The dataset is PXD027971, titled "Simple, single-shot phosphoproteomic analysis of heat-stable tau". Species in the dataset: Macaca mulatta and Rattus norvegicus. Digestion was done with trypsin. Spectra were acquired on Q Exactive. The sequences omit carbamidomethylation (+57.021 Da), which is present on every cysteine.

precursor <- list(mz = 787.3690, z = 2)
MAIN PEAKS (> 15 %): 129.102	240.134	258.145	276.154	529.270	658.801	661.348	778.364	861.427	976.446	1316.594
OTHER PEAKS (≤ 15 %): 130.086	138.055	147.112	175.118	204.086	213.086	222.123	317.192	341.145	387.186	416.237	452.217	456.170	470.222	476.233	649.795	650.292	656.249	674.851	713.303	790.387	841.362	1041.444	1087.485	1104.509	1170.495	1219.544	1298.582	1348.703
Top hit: EKPDQDAEGKAEEK, probability 0.99
Explained intensity: 86%
Neutral mass: 1572.723 Da
Assignments:
  129.10 y1-H2O
  130.09 y1-NH3
  147.11 y1
  213.09 int. PD
  240.13 b2-H2O
  258.15 b2
  276.15 y2
  341.15 int. PDQ
  387.19 y3-H2O
  452.22 b4-H2O
  456.17 int. PDQD
  470.22 b4
  476.23 y4
  649.80 b12++
  650.29 y12-NH3++
  656.25 int. PDQDAE
  658.80 y12++
  661.35 y6
  713.30 b6
  778.36 precursor-H2O++
  790.39 y7
  861.43 y8
  976.45 y9
  1087.49 y10-NH3
  1104.51 y10
  1219.54 y11
  1298.58 b12
  1316.59 y12